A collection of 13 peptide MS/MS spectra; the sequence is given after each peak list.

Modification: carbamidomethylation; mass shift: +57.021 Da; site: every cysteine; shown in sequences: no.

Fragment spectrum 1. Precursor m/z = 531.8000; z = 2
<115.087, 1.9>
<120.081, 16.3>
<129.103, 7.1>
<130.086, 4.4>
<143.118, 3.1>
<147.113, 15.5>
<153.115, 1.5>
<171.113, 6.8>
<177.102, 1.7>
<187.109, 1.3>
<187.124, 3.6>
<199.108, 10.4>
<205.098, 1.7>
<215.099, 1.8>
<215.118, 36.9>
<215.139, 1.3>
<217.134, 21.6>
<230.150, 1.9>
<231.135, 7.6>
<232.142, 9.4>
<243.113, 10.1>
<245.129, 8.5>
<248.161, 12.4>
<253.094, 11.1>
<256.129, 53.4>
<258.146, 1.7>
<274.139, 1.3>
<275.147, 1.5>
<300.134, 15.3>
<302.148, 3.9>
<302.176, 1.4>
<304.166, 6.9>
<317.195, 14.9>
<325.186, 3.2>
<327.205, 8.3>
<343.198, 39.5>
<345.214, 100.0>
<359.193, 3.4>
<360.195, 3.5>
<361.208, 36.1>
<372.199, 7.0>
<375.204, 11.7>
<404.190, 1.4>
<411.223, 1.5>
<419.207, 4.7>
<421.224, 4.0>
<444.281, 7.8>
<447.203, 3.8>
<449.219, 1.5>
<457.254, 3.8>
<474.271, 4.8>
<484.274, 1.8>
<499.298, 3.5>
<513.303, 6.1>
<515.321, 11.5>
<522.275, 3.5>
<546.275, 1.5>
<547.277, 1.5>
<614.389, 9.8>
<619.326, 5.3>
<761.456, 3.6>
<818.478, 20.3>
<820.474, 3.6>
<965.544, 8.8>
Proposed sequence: PFGFVAVPTK, 90%
Labelled peaks:
m/z 120.081: imm. F
m/z 129.103: y1-H2O
m/z 130.086: y1-NH3
m/z 143.118: internal-VA-CO
m/z 147.113: y1
m/z 171.113: internal-VA
m/z 177.102: internal-FG-CO
m/z 199.108: internal-PT
m/z 205.098: internal-FG
m/z 217.134: a2
m/z 230.150: y2-H2O
m/z 231.135: y2-NH3
m/z 245.129: b2
m/z 248.161: y2
m/z 302.148: b3
m/z 304.166: internal-GFV
m/z 327.205: y3-H2O
m/z 345.214: y3
m/z 375.204: internal-GFVA
m/z 421.224: a4
m/z 444.281: y4
m/z 449.219: b4
m/z 474.271: y9-H2O++
m/z 515.321: y5
m/z 614.389: y6
m/z 619.326: b6
m/z 761.456: y7
m/z 818.478: y8
m/z 965.544: y9

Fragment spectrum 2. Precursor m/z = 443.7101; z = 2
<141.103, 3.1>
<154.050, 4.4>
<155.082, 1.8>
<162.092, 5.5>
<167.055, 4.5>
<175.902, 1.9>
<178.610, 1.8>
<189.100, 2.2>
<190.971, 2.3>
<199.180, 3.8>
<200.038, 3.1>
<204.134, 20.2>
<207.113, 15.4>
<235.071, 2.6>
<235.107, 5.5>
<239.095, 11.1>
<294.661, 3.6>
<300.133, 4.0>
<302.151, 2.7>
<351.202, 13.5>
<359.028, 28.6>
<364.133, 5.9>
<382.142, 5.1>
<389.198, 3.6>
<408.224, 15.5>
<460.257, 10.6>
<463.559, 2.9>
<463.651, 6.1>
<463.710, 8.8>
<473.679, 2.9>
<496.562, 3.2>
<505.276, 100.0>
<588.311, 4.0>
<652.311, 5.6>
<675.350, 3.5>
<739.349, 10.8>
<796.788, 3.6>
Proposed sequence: FSM(ox)PGFKG, 99%
Labelled peaks:
m/z 155.082: internal-PG
m/z 204.134: y2
m/z 207.113: a2
m/z 235.107: b2
m/z 302.151: internal-PGF
m/z 351.202: y3
m/z 364.133: b3-H2O
m/z 382.142: b3
m/z 408.224: y4
m/z 505.276: y5
m/z 588.311: y6-CH4SO
m/z 652.311: y6
m/z 739.349: y7

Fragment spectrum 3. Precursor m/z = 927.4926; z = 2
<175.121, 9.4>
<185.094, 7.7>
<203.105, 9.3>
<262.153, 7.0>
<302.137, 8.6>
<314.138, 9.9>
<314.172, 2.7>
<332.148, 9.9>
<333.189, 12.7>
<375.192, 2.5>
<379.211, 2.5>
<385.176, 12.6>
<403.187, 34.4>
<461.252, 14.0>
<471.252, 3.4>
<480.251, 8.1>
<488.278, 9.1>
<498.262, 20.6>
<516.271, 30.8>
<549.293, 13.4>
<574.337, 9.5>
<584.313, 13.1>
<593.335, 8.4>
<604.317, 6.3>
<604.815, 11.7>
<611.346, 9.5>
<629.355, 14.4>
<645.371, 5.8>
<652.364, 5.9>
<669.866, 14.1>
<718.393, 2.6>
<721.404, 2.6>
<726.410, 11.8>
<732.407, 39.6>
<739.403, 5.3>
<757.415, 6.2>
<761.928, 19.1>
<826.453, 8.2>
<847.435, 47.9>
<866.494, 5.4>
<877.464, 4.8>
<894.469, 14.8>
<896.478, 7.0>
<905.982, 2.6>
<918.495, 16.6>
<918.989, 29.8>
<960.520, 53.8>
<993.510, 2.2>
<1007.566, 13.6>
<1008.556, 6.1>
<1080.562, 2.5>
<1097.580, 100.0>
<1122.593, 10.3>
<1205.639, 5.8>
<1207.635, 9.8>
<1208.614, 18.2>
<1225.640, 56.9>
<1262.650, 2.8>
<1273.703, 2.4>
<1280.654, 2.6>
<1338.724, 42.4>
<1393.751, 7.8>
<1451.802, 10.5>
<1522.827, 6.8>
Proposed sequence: TTEALLQHLDSALQASR, 99%
Labelled peaks:
m/z 175.121: y1
m/z 185.094: b2-H2O
m/z 203.105: b2
m/z 262.153: y2
m/z 302.137: internal-TEA
m/z 314.138: b3-H2O
m/z 314.172: internal-EAL
m/z 332.148: b3
m/z 333.189: y3
m/z 375.192: a4
m/z 379.211: internal-LQH
m/z 385.176: b4-H2O
m/z 403.187: b4
m/z 461.252: y4
m/z 488.278: a5
m/z 498.262: b5-H2O
m/z 516.271: b5
m/z 549.293: y10++
m/z 574.337: y5
m/z 604.317: y11-H2O++
m/z 604.815: y11-NH3++
m/z 611.346: b6-H2O
m/z 629.355: b6
m/z 645.371: y6
m/z 669.866: y12++
m/z 726.410: y13++
m/z 732.407: y7
m/z 739.403: b7-H2O
m/z 757.415: b7
m/z 761.928: y14++
m/z 826.453: y15++
m/z 847.435: y8
m/z 894.469: b8
m/z 918.495: p-H2O++
m/z 918.989: p-NH3++
m/z 960.520: y9
m/z 1007.566: b9
m/z 1080.562: y10-NH3
m/z 1097.580: y10
m/z 1122.593: b10
m/z 1207.635: y11-H2O
m/z 1208.614: y11-NH3
m/z 1225.640: y11
m/z 1262.650: b12-H2O
m/z 1280.654: b12
m/z 1338.724: y12
m/z 1393.751: b13
m/z 1451.802: y13

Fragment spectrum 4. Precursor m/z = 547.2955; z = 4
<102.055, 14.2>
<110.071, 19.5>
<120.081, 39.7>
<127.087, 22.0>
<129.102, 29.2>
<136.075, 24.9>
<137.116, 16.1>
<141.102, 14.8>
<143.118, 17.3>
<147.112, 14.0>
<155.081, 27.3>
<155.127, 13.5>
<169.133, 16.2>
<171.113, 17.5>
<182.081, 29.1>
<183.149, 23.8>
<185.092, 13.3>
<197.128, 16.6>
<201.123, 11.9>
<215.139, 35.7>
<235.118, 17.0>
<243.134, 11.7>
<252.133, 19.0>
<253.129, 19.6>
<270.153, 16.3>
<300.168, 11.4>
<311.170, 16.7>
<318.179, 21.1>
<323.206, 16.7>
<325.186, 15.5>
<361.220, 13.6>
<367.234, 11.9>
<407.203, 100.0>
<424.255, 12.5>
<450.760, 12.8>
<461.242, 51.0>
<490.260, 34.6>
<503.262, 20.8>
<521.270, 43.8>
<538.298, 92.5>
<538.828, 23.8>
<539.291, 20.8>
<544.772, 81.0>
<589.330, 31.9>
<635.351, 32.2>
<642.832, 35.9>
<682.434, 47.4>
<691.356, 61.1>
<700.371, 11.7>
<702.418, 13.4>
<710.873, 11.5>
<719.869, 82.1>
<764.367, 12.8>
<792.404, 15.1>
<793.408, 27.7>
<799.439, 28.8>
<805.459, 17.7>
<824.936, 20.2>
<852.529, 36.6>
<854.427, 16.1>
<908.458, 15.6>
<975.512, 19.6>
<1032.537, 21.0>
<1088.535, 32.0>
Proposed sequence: IGGPVNPLGPPVPHGPHGVPGPH, 99%
Labelled peaks:
m/z 110.071: imm. H
m/z 127.087: internal-GP-CO
m/z 143.118: a2
m/z 155.081: internal-GP
m/z 169.133: internal-PV-CO
m/z 171.113: b2
m/z 197.128: internal-PV
m/z 235.118: y2-H2O
m/z 252.133: internal-GPP
m/z 253.129: y2
m/z 311.170: internal-PVN
m/z 325.186: b4
m/z 407.203: y4
m/z 424.255: b5
m/z 461.242: y14+++
m/z 521.270: b6-NH3
m/z 538.298: b6
m/z 544.772: y11++
m/z 635.351: b7
m/z 642.832: y13++
m/z 691.356: y14++
m/z 719.869: y15++
m/z 805.459: b9
m/z 824.936: y17++
m/z 854.427: y9
m/z 1088.535: y11

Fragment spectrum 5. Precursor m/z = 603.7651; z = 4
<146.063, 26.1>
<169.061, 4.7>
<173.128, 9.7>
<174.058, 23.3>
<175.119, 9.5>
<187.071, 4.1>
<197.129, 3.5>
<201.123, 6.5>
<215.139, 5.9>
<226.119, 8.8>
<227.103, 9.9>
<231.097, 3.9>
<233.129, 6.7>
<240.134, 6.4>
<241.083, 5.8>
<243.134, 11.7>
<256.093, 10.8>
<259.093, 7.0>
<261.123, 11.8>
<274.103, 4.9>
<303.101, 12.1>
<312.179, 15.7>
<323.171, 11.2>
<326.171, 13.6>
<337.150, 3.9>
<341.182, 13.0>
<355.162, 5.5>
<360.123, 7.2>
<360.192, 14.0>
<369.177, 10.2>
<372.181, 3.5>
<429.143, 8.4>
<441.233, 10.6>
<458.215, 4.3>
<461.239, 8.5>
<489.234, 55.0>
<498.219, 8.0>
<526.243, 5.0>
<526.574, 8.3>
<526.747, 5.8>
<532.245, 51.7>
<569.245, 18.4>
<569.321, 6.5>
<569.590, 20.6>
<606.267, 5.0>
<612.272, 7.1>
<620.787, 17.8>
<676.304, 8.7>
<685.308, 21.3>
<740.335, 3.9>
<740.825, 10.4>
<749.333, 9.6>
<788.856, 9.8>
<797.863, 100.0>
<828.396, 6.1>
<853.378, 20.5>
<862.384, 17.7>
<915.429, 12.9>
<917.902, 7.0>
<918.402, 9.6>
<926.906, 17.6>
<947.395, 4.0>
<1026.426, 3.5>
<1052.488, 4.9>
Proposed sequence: (ac)-MEGSLEEPQETSHSGSDKEHR, 99%
Labelled peaks:
m/z 146.063: a1
m/z 169.061: internal-EG-H2O
m/z 173.128: internal-SL-CO
m/z 174.058: b1
m/z 175.119: y1
m/z 187.071: internal-EG
m/z 201.123: internal-SL
m/z 215.139: internal-LE-CO
m/z 226.119: internal-PQ
m/z 227.103: internal-EP
m/z 231.097: internal-ET
m/z 241.083: internal-EE-H2O
m/z 243.134: internal-LE
m/z 256.093: internal-EGS-H2O
m/z 259.093: internal-EE
m/z 274.103: internal-EGS
m/z 303.101: b2
m/z 312.179: y2
m/z 337.150: internal-EPQ-H2O
m/z 355.162: internal-EPQ
m/z 360.123: b3
m/z 429.143: b4-H2O
m/z 458.215: y8++
m/z 526.747: y9++
m/z 532.245: y14+++
m/z 569.321: y4
m/z 612.272: y11-NH3++
m/z 620.787: y11++
m/z 676.304: y12-H2O++
m/z 685.308: y12++
m/z 740.335: y13-H2O++
m/z 740.825: y13-NH3++
m/z 749.333: y13++
m/z 788.856: y14-H2O++
m/z 797.863: y14++
m/z 828.396: y7
m/z 853.378: y15-H2O++
m/z 862.384: y15++
m/z 915.429: y8
m/z 917.902: y16-H2O++
m/z 918.402: y16-NH3++
m/z 926.906: y16++
m/z 1052.488: y9

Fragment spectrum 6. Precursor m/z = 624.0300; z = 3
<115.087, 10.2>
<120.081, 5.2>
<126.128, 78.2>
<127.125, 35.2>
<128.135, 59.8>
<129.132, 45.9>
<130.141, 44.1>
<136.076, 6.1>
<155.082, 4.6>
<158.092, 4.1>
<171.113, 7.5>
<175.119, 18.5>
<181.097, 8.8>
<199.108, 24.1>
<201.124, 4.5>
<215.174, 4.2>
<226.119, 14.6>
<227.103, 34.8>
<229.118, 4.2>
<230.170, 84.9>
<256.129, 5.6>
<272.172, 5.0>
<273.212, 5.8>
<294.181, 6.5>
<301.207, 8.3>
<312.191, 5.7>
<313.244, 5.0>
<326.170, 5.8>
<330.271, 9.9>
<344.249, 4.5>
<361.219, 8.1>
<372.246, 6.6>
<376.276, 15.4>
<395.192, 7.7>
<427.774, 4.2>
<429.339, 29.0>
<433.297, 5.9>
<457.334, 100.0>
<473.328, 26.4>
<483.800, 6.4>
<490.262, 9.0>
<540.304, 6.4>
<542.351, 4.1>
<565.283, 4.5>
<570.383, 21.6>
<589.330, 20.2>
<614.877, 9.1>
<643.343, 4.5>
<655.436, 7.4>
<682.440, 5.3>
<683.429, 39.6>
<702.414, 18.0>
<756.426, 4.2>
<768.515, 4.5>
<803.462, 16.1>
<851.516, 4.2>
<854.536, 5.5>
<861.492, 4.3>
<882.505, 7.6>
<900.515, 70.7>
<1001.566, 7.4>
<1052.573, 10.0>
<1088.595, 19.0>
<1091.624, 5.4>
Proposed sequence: TKKVPQVSTPTLVEVSR isolated at M+1, 90%
Labelled peaks:
m/z 158.092: y1-NH3
m/z 171.113: b3-NH3++
m/z 175.119: y1
m/z 361.219: y3
m/z 490.262: y4
m/z 589.330: y5
m/z 702.414: y6
m/z 756.426: y14++
m/z 803.462: y7
m/z 882.505: y8-H2O
m/z 900.515: y8
m/z 1001.566: y9
m/z 1088.595: y10

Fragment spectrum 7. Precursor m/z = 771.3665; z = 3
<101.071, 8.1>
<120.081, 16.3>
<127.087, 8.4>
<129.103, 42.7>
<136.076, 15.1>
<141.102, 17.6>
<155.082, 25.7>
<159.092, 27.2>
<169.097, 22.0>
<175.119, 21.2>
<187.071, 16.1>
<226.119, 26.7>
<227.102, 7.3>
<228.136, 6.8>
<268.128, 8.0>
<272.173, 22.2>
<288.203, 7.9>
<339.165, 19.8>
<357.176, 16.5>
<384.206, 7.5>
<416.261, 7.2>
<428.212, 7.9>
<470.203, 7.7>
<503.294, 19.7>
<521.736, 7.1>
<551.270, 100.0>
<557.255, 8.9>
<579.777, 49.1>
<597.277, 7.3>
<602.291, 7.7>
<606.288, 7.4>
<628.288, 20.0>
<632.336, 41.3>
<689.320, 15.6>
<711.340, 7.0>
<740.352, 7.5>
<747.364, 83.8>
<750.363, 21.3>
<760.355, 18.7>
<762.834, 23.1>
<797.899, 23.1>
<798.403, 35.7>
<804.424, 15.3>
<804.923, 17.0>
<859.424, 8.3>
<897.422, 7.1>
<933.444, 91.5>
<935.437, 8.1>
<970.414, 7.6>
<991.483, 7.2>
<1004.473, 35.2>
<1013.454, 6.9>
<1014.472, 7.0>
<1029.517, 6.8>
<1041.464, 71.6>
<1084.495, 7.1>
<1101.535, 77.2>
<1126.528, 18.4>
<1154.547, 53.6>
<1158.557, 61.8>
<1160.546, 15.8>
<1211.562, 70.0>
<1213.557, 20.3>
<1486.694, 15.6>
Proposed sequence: GSGEPREEAGALGPAWDESQLR, 99%
Labelled peaks:
m/z 101.071: imm. Q
m/z 127.087: internal-GP-CO
m/z 141.102: internal-PA-CO
m/z 155.082: internal-GP
m/z 159.092: imm. W
m/z 169.097: internal-PA
m/z 175.119: y1
m/z 187.071: internal-GE
m/z 226.119: internal-GPA
m/z 227.102: internal-EP
m/z 288.203: y2
m/z 416.261: y3
m/z 470.203: internal-PAWD
m/z 503.294: y4
m/z 551.270: y9++
m/z 579.777: y10++
m/z 597.277: b13-H2O++
m/z 606.288: b13++
m/z 632.336: y5
m/z 747.364: y6
m/z 933.444: y7
m/z 970.414: b10
m/z 991.483: y18++
m/z 1004.473: y8
m/z 1041.464: b11
m/z 1084.495: y9-NH3
m/z 1101.535: y9
m/z 1154.547: b12
m/z 1158.557: y10
m/z 1211.562: b13

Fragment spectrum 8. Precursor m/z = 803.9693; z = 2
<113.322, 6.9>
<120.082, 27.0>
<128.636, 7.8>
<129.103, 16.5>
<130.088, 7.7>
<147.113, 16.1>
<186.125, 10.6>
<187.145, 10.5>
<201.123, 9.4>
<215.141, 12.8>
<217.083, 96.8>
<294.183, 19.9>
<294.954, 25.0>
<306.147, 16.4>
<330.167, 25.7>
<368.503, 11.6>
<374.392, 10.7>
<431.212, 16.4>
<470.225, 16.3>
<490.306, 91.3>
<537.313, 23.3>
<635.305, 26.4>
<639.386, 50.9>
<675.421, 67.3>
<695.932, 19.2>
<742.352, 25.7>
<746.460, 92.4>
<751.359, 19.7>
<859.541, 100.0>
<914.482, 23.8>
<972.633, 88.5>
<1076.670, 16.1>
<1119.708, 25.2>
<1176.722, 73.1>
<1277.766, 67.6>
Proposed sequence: SEITGFLLAGKPVFK, 99%
Labelled peaks:
m/z 120.082: imm. F
m/z 129.103: y1-H2O
m/z 130.088: y1-NH3
m/z 147.113: y1
m/z 186.125: internal-GK
m/z 187.145: internal-IT-CO
m/z 215.141: internal-IT
m/z 217.083: b2
m/z 294.183: y2
m/z 306.147: internal-TGF
m/z 330.167: b3
m/z 431.212: b4
m/z 470.225: b5-H2O
m/z 490.306: y4
m/z 635.305: b6
m/z 639.386: y12++
m/z 675.421: y6
m/z 695.932: y13++
m/z 746.460: y7
m/z 859.541: y8
m/z 972.633: y9
m/z 1119.708: y10
m/z 1176.722: y11
m/z 1277.766: y12

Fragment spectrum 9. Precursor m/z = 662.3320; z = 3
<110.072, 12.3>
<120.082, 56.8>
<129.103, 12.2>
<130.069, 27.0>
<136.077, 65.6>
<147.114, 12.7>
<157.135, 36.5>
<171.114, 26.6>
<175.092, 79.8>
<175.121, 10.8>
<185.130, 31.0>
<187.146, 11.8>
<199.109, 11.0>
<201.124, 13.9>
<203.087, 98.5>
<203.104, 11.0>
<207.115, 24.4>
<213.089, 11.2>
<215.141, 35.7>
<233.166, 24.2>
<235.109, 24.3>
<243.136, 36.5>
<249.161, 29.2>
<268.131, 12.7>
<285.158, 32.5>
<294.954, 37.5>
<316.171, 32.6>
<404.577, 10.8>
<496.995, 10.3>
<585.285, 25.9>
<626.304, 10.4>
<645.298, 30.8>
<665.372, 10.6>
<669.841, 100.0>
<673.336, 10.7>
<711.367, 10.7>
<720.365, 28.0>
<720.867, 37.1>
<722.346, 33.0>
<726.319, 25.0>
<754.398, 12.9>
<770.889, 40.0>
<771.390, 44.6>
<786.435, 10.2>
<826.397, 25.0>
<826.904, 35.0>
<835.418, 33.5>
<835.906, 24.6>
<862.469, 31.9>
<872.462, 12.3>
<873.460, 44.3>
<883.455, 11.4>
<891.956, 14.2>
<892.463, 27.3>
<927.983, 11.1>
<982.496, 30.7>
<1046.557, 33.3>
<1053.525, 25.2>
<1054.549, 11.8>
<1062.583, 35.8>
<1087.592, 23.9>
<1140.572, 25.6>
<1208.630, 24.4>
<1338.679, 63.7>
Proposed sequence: MALETTPTSAFLHHQMGL, 99%
Labelled peaks:
m/z 110.072: imm. H
m/z 120.082: imm. F
m/z 157.135: internal-AL-CO
m/z 171.114: y2-H2O
m/z 175.092: a2
m/z 185.130: internal-AL
m/z 199.109: internal-TP
m/z 203.087: b2
m/z 203.104: internal-TT
m/z 215.141: internal-LE-CO
m/z 243.136: internal-LE
m/z 316.171: b3
m/z 585.285: y5
m/z 669.841: y12++
m/z 711.367: y13-H2O++
m/z 720.365: y13++
m/z 720.867: y13++ 13C
m/z 722.346: y6
m/z 770.889: y14++
m/z 771.390: y14++ 13C
m/z 826.397: y15-H2O++
m/z 826.904: y15-NH3++
m/z 891.956: y16++
m/z 892.463: y16++ 13C
m/z 982.496: y8
m/z 1140.572: y10
m/z 1338.679: y12

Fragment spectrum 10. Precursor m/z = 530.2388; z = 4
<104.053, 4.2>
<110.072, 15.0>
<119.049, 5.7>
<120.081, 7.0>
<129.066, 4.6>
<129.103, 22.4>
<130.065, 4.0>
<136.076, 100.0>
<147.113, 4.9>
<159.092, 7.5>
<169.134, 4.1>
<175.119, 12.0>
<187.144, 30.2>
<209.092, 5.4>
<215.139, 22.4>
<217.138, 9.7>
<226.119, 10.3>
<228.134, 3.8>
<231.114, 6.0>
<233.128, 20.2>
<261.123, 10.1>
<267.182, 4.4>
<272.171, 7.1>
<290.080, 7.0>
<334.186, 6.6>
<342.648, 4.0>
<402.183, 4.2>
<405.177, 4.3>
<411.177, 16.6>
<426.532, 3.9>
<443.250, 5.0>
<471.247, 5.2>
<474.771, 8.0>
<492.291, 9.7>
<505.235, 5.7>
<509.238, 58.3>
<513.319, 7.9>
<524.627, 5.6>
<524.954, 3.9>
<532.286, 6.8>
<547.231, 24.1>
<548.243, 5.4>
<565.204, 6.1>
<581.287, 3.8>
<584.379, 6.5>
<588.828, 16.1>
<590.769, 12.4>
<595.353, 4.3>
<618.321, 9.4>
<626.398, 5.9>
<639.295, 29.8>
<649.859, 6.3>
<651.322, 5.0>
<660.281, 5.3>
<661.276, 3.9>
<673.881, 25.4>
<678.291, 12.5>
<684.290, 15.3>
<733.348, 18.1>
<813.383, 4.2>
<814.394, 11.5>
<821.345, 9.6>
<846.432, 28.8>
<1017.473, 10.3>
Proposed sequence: QFECLYPYPVHHPCDR, 99%
Labelled peaks:
m/z 110.072: imm. H
m/z 120.081: imm. F
m/z 136.076: imm. Y
m/z 175.119: y1
m/z 233.128: internal-YP-CO
m/z 261.123: internal-YP
m/z 290.080: internal-EC
m/z 334.186: internal-PVH
m/z 342.648: y5++
m/z 405.177: b3
m/z 411.177: y6++
m/z 426.532: y10+++
m/z 471.247: internal-PVHH
m/z 509.238: y8++
m/z 547.231: y4
m/z 565.204: b4
m/z 590.769: y9++
m/z 639.295: y10++
m/z 660.281: b5-H2O
m/z 678.291: b5
m/z 684.290: y5
m/z 821.345: y6
m/z 1017.473: y8

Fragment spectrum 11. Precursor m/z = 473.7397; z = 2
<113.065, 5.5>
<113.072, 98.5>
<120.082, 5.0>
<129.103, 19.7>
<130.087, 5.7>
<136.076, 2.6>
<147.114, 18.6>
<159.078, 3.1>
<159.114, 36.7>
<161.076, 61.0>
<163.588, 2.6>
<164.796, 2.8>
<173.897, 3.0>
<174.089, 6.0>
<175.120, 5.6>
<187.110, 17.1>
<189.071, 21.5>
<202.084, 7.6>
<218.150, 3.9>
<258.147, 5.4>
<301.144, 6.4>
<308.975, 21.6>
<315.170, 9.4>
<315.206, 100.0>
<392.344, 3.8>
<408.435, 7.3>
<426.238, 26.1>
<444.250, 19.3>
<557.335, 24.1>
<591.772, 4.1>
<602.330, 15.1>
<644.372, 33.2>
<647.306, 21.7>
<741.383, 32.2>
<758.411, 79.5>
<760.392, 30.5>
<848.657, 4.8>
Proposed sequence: GMNSIEPAK, 99%
Labelled peaks:
m/z 129.103: y1-H2O
m/z 130.087: y1-NH3
m/z 147.114: y1
m/z 161.076: a2
m/z 174.089: internal-NS-CO
m/z 189.071: b2
m/z 202.084: internal-NS
m/z 218.150: y2
m/z 315.170: internal-NSI
m/z 315.206: y3
m/z 426.238: y4-H2O
m/z 444.250: y4
m/z 557.335: y5
m/z 644.372: y6
m/z 741.383: y7-NH3
m/z 758.411: y7

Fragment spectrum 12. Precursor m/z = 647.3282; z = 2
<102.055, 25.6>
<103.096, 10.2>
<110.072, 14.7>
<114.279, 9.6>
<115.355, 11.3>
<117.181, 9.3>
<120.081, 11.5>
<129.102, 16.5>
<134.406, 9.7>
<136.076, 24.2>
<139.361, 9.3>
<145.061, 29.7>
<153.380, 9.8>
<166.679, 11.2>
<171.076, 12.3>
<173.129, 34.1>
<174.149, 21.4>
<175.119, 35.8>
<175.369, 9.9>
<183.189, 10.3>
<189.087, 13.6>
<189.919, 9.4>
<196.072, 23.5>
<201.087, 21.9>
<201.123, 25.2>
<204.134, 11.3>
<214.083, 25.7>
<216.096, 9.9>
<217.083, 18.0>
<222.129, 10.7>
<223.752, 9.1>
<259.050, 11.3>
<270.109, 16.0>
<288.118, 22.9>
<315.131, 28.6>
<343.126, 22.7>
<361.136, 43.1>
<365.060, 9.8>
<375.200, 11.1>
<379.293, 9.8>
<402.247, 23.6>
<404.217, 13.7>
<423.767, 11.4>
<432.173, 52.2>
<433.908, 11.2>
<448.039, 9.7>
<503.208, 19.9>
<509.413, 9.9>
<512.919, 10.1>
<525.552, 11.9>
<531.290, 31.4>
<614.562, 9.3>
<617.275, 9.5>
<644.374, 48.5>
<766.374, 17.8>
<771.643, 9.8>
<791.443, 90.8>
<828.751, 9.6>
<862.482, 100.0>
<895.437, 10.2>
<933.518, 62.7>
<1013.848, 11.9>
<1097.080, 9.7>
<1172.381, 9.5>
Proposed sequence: (carb)-TSEAAFIENLR, 99%
Labelled peaks:
m/z 102.055: imm. E
m/z 120.081: imm. F
m/z 145.061: b1
m/z 175.119: y1
m/z 189.087: internal-SE-CO
m/z 201.087: internal-EA
m/z 214.083: b2-H2O
m/z 217.083: internal-SE
m/z 270.109: internal-SEA-H2O
m/z 288.118: internal-SEA
m/z 343.126: b3-H2O
m/z 361.136: b3
m/z 402.247: y3
m/z 432.173: b4
m/z 503.208: b5
m/z 531.290: y4
m/z 644.374: y5
m/z 791.443: y6
m/z 862.482: y7
m/z 933.518: y8

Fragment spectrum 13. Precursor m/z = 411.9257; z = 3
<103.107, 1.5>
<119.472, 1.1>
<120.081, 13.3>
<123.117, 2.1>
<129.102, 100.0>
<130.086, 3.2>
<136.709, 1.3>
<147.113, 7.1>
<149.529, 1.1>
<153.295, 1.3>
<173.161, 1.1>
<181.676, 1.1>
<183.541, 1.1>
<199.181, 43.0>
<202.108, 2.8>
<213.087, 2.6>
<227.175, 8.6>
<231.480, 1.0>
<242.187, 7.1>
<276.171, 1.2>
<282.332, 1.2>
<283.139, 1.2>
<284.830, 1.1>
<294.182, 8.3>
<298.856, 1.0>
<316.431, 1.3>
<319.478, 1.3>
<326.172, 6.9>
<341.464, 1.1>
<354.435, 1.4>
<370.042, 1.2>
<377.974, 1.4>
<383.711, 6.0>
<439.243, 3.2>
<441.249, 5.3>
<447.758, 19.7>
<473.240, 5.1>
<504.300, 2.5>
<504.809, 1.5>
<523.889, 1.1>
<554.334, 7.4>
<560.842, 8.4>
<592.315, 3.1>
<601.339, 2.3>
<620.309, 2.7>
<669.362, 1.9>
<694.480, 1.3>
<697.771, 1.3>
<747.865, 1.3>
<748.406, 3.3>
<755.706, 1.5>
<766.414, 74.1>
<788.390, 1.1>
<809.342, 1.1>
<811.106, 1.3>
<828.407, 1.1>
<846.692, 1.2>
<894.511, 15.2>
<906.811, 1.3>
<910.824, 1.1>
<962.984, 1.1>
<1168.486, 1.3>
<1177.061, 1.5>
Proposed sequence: LLIKPDIFFK, 99%
Labelled peaks:
m/z 120.081: imm. F
m/z 129.102: y1-H2O
m/z 130.086: y1-NH3
m/z 147.113: y1
m/z 199.181: a2
m/z 213.087: internal-PD
m/z 227.175: b2
m/z 242.187: internal-IK
m/z 276.171: y2-H2O
m/z 294.182: y2
m/z 326.172: internal-PDI
m/z 383.711: y6++
m/z 439.243: y7-NH3++
m/z 441.249: y3
m/z 447.758: y7++
m/z 473.240: internal-PDIF
m/z 504.300: y8++
m/z 554.334: y4
m/z 560.842: y9++
m/z 620.309: internal-PDIFF
m/z 669.362: y5
m/z 748.406: y6-H2O
m/z 766.414: y6
m/z 894.511: y7

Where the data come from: The analysed material came from Homo sapiens. The technique used to fragment the peptides was HCD.